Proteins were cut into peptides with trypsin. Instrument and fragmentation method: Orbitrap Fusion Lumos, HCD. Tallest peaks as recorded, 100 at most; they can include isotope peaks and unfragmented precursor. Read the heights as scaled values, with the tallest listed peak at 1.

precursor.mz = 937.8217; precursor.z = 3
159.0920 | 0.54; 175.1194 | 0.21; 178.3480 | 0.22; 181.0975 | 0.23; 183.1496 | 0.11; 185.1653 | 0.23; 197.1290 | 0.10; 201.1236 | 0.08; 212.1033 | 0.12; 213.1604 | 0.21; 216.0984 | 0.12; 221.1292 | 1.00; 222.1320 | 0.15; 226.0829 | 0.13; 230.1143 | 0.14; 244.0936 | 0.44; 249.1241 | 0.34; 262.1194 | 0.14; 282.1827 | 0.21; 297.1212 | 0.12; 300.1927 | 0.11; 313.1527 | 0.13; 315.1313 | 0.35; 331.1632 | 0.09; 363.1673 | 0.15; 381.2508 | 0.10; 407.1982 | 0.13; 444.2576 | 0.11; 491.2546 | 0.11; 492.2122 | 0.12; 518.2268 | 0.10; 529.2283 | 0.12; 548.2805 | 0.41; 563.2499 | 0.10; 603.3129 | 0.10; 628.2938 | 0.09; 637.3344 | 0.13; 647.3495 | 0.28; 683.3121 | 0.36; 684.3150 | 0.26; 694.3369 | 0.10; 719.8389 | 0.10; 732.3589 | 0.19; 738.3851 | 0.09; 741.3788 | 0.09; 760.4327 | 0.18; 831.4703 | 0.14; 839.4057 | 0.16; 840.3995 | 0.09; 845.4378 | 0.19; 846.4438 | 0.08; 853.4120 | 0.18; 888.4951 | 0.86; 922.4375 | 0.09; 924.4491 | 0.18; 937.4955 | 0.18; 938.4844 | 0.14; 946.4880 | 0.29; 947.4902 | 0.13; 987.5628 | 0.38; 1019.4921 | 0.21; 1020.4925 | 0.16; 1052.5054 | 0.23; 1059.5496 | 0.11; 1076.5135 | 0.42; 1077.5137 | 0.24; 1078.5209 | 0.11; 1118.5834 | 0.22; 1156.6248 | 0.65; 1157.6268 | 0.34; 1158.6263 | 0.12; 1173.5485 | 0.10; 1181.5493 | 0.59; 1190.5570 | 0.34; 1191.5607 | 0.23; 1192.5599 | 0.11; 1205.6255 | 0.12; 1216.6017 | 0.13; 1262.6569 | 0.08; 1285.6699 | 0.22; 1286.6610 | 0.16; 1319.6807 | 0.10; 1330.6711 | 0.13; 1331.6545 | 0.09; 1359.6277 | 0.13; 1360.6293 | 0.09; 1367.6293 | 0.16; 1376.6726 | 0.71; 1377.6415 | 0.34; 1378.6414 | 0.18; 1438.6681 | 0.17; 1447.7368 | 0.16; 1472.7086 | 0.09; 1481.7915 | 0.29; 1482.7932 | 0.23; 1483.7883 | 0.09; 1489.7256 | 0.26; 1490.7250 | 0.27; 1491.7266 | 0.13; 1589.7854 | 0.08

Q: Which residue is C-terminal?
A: R, arginine.

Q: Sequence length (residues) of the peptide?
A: Peptide length = 25 residues.

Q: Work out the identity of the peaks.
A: 175.1194 = y1+ +R, 181.0975 = y3++ +AD, 603.3129 = y5+ +EI, 732.3589 = y6+ +E, 845.4378 = y7+ +L, 946.4880 = y8+ +T, 1156.6248 = y10+ +PL, 1285.6699 = y11+ +E, 1481.7915 = y13+ +PV, 213.1604 = b2+ +VL, 300.1927 = b3+ +S, 1330.6711 = b12+, 282.1827 = b3-H2O+, 381.2508 = b4-H2O+, 185.1653 = a2+, 846.4438 = y7+ M+1, 947.4902 = y8+ M+1, 1157.6268 = y10+ M+1, 1158.6263 = y10+ M+2, 1482.7932 = y13+ M+1, 1483.7883 = y13+ M+2

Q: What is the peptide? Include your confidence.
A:
1. VLSVLNEATC(cam)KDPVEPLTLEEIADR (0.99)
Probable co-eluting peptide: DAVTHLTDAQEWAGGGSMVGALVGSTQR, 3+, precursor 938.79. Ions: 548.2805 = y5+, 637.3344 = b6+, 647.3495 = y6+, 738.3851 = b7+, 760.4327 = y7+, 831.4703 = y8+, 853.4120 = b8+, 888.4951 = y9+, 924.4491 = b9+, 987.5628 = y10+, 1052.5054 = b10+, 1181.5493 = b11+, 1262.6569 = y13+, 1319.6807 = y14+, 1367.6293 = b12+, 1438.6681 = b13+, 1447.7368 = y16+